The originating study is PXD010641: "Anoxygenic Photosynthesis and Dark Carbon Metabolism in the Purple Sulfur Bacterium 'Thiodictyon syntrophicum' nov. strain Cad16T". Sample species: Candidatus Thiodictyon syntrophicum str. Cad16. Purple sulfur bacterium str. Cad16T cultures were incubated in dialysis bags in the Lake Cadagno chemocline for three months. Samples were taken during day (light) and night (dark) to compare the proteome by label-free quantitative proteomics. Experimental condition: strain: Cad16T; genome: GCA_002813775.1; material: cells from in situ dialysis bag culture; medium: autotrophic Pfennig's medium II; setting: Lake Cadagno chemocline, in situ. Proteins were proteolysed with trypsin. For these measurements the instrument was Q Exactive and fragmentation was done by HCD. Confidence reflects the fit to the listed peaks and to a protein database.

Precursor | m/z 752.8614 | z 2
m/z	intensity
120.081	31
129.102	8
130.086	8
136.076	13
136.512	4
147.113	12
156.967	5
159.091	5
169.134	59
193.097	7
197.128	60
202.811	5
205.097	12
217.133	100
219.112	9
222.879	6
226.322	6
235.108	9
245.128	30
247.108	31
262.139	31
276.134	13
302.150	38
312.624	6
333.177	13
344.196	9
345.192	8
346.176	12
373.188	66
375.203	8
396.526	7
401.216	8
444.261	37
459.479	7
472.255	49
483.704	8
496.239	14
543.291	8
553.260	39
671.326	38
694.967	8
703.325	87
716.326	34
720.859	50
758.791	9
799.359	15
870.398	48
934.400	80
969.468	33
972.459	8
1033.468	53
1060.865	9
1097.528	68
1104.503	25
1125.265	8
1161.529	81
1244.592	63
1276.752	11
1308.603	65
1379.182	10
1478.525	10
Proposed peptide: VPFGAVAM(+15.99)YGYADK
Match probability: 0.99
Mods: oxidation on M8; Formula: C70H101N15O20S; Theoretical neutral mass: 1503.7068 Da; Precursor error: +1.0 ppm; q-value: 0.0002; Protein: FMN-binding glutamate synthase family protein (THSYN_04270, A0A2K8U3U2); Position in protein: 478-491; Organism: Candidatus Thiodictyon; Neutral mass: 1503.708 Da; Order not fixed by the main ion series: A7-M8
Peaks accounted for: int. PF-CO at 217.13 | y13 2+ at 703.33 | y11 at 1161.53 | y8 at 934.40 | y11-CH4SO at 1097.53 | int. PFGA at 373.19 | y12 at 1308.60 | y12-CH4SO at 1244.59 | b2 at 197.13 | a2 at 169.13 | y9 at 1033.47 | parent-CH4SO 2+ at 720.86 | b5 at 472.26 | y8-CH4SO at 870.40 | y5 at 553.26 | y13-CH4SO 2+ at 671.33 | int. PFG at 302.15 | a5 at 444.26 | y6 at 716.33 | y9-CH4SO at 969.47 | imm(F) at 120.08 | y2 at 262.14 | int. PF at 245.13 | y10 at 1104.50 | y7-CH4SO at 799.36 | y4 at 496.24 | int. FGA at 276.13 | imm(Y) at 136.08 | y3 at 333.18 | int. FG at 205.10 | y1 at 147.11 | int. YA at 235.11 | b3 at 344.20 | y1-H2O at 129.10 | int. FGAV at 375.20 | int. PFGAVA at 543.29 | b4 at 401.22 | y1-NH3 at 130.09